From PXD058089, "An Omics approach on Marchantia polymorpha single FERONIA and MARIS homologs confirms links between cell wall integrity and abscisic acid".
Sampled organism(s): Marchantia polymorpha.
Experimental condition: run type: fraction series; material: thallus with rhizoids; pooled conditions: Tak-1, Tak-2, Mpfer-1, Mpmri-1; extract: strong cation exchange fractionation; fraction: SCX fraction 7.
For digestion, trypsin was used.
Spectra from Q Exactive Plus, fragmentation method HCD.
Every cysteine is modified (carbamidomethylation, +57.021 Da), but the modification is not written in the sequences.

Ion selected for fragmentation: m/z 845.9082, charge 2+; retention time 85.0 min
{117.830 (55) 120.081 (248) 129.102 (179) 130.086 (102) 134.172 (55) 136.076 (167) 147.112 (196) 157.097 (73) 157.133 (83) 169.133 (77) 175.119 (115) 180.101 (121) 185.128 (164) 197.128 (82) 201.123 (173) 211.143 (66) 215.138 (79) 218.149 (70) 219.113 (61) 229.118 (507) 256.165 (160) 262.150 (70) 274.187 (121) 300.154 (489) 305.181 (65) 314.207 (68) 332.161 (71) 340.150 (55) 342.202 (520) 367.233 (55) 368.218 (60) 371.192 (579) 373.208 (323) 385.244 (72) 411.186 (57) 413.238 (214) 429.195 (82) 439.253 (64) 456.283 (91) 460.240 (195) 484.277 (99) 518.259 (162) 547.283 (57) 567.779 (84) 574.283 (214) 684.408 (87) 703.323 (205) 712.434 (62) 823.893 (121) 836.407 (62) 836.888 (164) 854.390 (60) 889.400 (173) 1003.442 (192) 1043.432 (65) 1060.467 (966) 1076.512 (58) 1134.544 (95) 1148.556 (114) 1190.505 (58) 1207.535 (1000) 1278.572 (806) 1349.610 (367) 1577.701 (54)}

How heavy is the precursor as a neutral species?
1689.802 Da, which is the difference m/z − 1.00728 multiplied by 2.

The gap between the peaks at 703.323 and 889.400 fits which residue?
The step is 186.077; tryptophan (W) has residue mass 186.079 and matches it.

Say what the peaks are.
147.11 -> y_1 | 373.21 -> y_3 | 460.24 -> y_4 | 574.28 -> y_5 | 703.32 -> y_6 | 889.40 -> y_7 | 1003.44 -> y_8 | 1060.47 -> y_9 | 1207.54 -> y_10 | 1278.57 -> y_11 | 1349.61 -> y_12 | 229.12 -> b_2 | 342.20 -> b_3 | 413.24 -> b_4 | 484.28 -> b_5 | 129.10 -> y_1-H2O | 130.09 -> y_1-NH3 | 1043.43 -> y_9-NH3 | 1190.51 -> y_10-NH3 | 201.12 -> a_2 | 314.21 -> a_3 | 385.24 -> a_4 | 456.28 -> a_5 | 157.13 -> int(LA-CO) | 185.13 -> int(LA) | 219.11 -> int(AF) | 256.17 -> int(LAA) | 300.15 -> int(DLA) | 371.19 -> int(DLAA) | 120.08 -> F immonium

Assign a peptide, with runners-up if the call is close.
* IDLAAFGNWENSPEK: 99%

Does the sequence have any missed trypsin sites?
No missed sites.